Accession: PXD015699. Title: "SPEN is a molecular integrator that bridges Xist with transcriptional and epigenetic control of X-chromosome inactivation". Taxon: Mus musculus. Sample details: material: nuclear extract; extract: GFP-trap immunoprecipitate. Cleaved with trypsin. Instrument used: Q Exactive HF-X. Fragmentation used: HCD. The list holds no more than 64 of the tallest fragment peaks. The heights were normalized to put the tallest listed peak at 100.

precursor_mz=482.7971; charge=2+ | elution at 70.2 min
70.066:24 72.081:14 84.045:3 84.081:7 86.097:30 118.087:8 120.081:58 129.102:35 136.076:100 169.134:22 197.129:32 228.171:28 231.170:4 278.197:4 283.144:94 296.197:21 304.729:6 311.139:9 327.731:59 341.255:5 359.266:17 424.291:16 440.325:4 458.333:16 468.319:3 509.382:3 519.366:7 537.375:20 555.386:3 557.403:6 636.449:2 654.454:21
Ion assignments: 118.087 y1, 231.170 y2, 359.266 y3, 458.333 y4, 557.403 y5, 654.454 y6, 327.731 y6^2+, 311.139 b2, 341.255 y3-18, 440.325 y4-18, 283.144 a2, 169.134 int(PV-28), 197.129 int(PV), 228.171 int(VK), 296.197 int(PVV), 424.291 int(PVVK), 537.375 int(PVVKL), 70.066 immonium P, 72.081 immonium V, 84.081 immonium K-17, 86.097 immonium L/I, 120.081 immonium F, 136.076 immonium Y
Best match: YFPVVKLV 0.99
Mods: none | Elemental formula: C50H77N9O10 | Theoretical neutral mass: 963.5793 Da | Mass error: +0.3 ppm | Explained intensity: 91% | Cleavages seen: 6 of 7 | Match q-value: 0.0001 | From protein: N-alpha-acetyltransferase 35, NatC auxiliary subunit (Naa35, Q6PHQ8) | Residues: 718-725 | Organism: Mus musculus | Stretches of unproven order: Y1-F2